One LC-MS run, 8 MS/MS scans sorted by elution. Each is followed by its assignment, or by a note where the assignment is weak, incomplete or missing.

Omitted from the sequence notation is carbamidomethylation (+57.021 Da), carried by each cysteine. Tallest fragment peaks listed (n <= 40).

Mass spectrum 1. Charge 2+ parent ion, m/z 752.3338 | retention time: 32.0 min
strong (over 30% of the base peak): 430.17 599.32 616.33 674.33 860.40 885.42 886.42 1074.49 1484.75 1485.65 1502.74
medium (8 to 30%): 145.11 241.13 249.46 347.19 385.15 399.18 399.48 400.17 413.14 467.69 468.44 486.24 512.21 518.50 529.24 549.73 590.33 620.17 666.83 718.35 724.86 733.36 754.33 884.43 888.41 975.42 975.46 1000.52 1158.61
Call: QDWVDGEPTEAEK
How sure: good, 90%
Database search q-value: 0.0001
Protein match: DNA-dependent protein kinase catalytic subunit (PRKDC, P78527)
Fragment annotation: 347.19 y3+; 413.14 b3-NH3+; 430.17 b3+; 512.21 b4-NH3+; 529.24 b4+; 674.33 y6+; 860.40 y8+; 975.42 y9+; 1074.49 y10+

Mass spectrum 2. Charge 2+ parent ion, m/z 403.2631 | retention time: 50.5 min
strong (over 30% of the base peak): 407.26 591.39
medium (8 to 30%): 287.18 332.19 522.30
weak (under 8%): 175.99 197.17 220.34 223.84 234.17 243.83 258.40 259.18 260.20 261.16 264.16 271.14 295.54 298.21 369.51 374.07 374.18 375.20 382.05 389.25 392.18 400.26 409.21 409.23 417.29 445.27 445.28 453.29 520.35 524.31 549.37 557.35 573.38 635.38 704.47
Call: TIAFLLK
How sure: fair, 70%
Other contenders: anything else, speculative, 30%
Fragment annotation: 260.20 y2+; 445.28 internal IAFL; 520.35 y4+; 591.39 y5+; 704.47 y6+

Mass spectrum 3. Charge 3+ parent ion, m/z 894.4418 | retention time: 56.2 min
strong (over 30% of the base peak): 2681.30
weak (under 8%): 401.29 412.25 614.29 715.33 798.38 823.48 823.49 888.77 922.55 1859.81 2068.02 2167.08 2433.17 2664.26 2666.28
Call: TFEHVTSEIGAEEAEEVGVEHLLR
How sure: good, 90%
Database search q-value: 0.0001
Protein match: 26S proteasome non-ATPase regulatory subunit 7 (PSMD7, P51665)
Fragment annotation: 401.29 y3+; 412.25 y7++; 614.29 b5+; 715.33 b6+; 823.48 y7+; 888.77 p-NH3+++; 922.55 y8+; 2068.02 y19+; 2167.08 y20+; 2433.17 y22+; 2681.30 p+

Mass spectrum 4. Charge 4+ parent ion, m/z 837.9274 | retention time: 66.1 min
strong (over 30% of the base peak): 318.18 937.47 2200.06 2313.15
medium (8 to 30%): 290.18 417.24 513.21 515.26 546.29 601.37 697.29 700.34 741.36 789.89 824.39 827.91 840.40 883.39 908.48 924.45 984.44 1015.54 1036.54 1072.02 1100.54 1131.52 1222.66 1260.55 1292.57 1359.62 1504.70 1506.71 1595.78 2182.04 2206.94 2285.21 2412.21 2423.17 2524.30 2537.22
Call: YQGYIGAALVLGGVDVTGPHLYSIYPHGSTDK
How sure: tentative, 60%
Other contenders: anything else, tentative, 40%
Fragment annotation: 741.36 y7+; 824.39 b8+; 937.47 b9+; 1036.54 b10+; 1072.02 y20++; 1100.54 y21++; 2182.04 y21-H2O+; 2200.06 y21+; 2313.15 y22+; 2412.21 y23+

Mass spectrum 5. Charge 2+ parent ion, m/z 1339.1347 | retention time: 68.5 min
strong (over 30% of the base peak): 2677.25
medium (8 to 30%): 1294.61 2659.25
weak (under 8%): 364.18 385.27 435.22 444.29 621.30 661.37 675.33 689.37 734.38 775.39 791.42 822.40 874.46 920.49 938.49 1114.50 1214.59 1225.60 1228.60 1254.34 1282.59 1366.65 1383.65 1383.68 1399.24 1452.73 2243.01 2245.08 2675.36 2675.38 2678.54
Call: SYLAWIGFSAEGTPCYVDSEGIVR
How sure: firm, 99%
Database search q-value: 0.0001
Protein match: WD repeat and HMG-box DNA-binding protein 1 (WDHD1, O75717)
Fragment annotation: 364.18 b3+; 435.22 b4+; 444.29 y4+; 621.30 b5+; 734.38 b6+; 775.39 y7+; 791.42 b7+; 874.46 y8+; 938.49 b8+; 1225.60 b11+; 1282.59 b12+; 1294.61 y11+; 1383.65 b13+; 2243.01 y20+; 2677.25 p+

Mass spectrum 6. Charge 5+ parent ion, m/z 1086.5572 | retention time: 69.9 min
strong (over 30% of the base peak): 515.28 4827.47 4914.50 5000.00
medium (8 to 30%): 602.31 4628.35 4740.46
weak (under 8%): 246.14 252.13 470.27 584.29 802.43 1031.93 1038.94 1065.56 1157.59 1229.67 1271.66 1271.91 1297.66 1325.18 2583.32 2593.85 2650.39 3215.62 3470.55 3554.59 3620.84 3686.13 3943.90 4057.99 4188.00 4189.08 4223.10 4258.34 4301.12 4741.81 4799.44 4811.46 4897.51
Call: not identified

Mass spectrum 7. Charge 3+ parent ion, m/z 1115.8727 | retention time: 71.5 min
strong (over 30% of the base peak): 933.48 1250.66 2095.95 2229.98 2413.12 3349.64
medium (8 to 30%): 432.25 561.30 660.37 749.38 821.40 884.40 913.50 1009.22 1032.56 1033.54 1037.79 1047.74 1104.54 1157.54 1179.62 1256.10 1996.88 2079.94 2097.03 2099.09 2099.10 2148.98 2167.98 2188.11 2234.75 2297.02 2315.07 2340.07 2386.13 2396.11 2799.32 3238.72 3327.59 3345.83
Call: WLEDNLDHTDSSLLQDNVAFVLCLDTVGR
How sure: good, 90%
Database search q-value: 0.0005
Protein match: BOS complex subunit NCLN (NCLN, Q969V3)
Fragment annotation: 432.25 y4+; 660.37 y6+; 884.40 b15++; 933.48 y8+; 1032.56 y9+; 1157.54 b20++; 1179.62 y10+; 1250.66 y11+; 1996.88 b17+; 2095.95 b18+; 2148.98 b19-H2O+; 2297.02 b20-NH3+; 2396.11 b21-NH3+; 2413.12 b21+; 2799.32 b24+

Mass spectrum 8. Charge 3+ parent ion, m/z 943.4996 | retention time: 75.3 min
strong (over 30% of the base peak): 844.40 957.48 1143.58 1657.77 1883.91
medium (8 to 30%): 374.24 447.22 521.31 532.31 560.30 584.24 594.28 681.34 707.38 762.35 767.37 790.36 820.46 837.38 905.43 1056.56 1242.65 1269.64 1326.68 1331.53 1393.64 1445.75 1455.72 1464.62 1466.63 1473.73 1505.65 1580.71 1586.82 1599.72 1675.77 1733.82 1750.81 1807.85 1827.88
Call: LGFEIFLSSFQGFLVSVLYCFINK
How sure: firm, 99%
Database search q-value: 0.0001
Protein match: Gastric inhibitory polypeptide receptor (GIPR, P48546)
Fragment annotation: 374.24 y3+; 447.22 b4+; 521.31 y4+; 532.31 a5+; 560.30 b5+; 681.34 y5+; 707.38 b6+; 820.46 b7+; 844.40 y6+; 957.48 y7+; 1056.56 y8+; 1143.58 y9+; 1242.65 y10+; 1269.64 b11+; 1326.68 b12+; 1445.75 a13+; 1455.72 b13-H2O+; 1473.73 b13+; 1586.82 b14+

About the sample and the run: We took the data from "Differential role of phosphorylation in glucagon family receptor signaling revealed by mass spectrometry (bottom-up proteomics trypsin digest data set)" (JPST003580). Biological source: Homo sapiens. Recorded for this sample: strain: FreeStyle 293-F; material: cells; treatment: vehicle (DMSO); time: 10 min. Proteins were cut into peptides with trypsin.